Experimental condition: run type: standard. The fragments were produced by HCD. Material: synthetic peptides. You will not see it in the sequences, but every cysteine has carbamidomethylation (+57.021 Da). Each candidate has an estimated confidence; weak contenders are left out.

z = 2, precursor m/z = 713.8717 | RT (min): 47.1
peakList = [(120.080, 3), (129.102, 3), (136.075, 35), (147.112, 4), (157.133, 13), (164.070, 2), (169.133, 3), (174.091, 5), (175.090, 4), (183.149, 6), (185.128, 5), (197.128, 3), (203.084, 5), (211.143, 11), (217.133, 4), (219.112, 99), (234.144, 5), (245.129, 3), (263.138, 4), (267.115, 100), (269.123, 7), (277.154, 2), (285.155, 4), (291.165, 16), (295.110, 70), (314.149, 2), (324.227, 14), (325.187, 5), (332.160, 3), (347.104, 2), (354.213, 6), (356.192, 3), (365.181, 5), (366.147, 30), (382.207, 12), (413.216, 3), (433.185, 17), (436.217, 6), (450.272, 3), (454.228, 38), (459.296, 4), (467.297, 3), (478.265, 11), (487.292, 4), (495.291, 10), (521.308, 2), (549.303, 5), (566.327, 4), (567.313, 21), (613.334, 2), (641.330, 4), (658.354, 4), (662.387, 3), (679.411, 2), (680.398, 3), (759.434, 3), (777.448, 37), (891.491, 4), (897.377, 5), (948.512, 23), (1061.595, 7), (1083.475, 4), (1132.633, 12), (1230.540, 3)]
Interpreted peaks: 147.112 -> y_1; 234.144 -> y_2; 291.165 -> y_3; 454.228 -> y_4; 567.313 -> y_5; 680.398 -> y_6; 777.448 -> y_7; 891.491 -> y_8; 948.512 -> y_9; 1061.595 -> y_10; 1132.633 -> y_11; 295.110 -> b_2; 366.147 -> b_3; 129.102 -> y_1-H2O; 436.217 -> y_4-H2O; 549.303 -> y_5-H2O; 662.387 -> y_6-H2O; 759.434 -> y_7-H2O; 267.115 -> a_2; 157.133 -> internal-AI-CO; 175.090 -> internal-MA-CO; 183.149 -> internal-PL-CO; 185.128 -> internal-AI; 203.084 -> internal-MA; 211.143 -> internal-PL; 269.123 -> internal-GNP; 277.154 -> internal-LY; 285.155 -> internal-IGN; 324.227 -> internal-PLL; 325.187 -> internal-NPL; 356.192 -> internal-AIGN; 382.207 -> internal-IGNP; 487.292 -> internal-PLLY; 136.075 -> immonium Y
Best match: YMAIGNPLLYGSK
Match confidence: 99%
Runners-up: -
Molecular formula: C66H103N15O18S
Calculated monoisotopic mass: 1425.7326 Da
Precursor error: -2.6 ppm
Matched intensity: 70%